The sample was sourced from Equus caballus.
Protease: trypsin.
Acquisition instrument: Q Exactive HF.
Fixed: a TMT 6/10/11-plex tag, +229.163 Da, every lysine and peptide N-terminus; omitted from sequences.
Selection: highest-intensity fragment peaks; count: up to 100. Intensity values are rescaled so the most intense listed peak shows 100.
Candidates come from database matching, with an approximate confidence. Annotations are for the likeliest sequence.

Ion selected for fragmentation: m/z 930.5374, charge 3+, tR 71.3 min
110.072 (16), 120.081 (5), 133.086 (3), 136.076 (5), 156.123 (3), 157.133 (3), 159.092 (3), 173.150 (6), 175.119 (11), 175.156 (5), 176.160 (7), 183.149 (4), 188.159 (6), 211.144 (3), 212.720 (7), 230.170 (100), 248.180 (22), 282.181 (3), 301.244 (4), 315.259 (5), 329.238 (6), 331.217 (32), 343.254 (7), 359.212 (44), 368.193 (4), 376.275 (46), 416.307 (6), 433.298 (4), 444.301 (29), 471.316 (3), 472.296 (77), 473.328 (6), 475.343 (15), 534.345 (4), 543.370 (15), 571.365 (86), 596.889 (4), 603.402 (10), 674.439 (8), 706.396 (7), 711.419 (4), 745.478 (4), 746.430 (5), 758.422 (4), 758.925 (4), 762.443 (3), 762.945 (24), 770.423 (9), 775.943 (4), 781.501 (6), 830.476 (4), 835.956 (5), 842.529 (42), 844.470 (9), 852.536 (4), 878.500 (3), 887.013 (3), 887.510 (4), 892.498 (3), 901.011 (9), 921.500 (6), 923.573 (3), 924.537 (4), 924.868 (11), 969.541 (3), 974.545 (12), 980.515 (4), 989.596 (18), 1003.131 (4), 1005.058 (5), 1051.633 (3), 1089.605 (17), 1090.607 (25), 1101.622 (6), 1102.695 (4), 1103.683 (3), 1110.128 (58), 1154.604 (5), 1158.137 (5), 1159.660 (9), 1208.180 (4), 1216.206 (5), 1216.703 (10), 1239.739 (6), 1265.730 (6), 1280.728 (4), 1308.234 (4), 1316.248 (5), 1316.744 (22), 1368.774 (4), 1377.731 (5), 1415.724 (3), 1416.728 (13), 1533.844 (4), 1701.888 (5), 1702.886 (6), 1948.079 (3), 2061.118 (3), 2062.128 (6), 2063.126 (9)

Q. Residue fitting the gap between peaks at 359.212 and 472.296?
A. The interval measures 113.084 and matches leucine or isoleucine (L/I), residue mass 113.084.

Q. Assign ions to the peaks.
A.
  110.072 imm(H)
  120.081 imm(F)
  183.149 int. PI-28
  211.144 int. PI
  230.170 cleaved tag
  282.181 int. PIA
  331.217 a1
  359.212 b1
  368.193 int. PAAQ
  376.275 y1
  444.301 a2
  472.296 b2
  475.343 y2
  543.370 a3
  571.365 b3
  603.402 y3
  674.439 y4
  711.419 b11^2+
  745.478 y5
  762.945 y11^2+
  775.943 b12^2+
  781.501 b5
  835.956 b13-17^2+
  842.529 y6
  844.470 b13^2+
  852.536 b6
  892.498 b14-17^2+
  901.011 b14^2+
  923.573 b7
  924.537 precursor-18^3+
  924.868 precursor-17^3+
  969.541 y15^2+
  974.545 b15^2+
  989.596 y7
  1005.058 y16^2+
  1051.633 b8
  1101.622 y18-17^2+
  1110.128 y18^2+
  1158.137 b19^2+
  1159.660 y19^2+
  1216.206 y20^2+
  1216.703 y20^2+ isotope
  1239.739 y9
  1265.730 b10
  1368.774 y10
  1533.844 b12-17
  1948.079 b15

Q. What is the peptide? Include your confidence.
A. ELVPIAAQVDREHLFPAAQVK
P(correct): 99%
Other possibilities: none close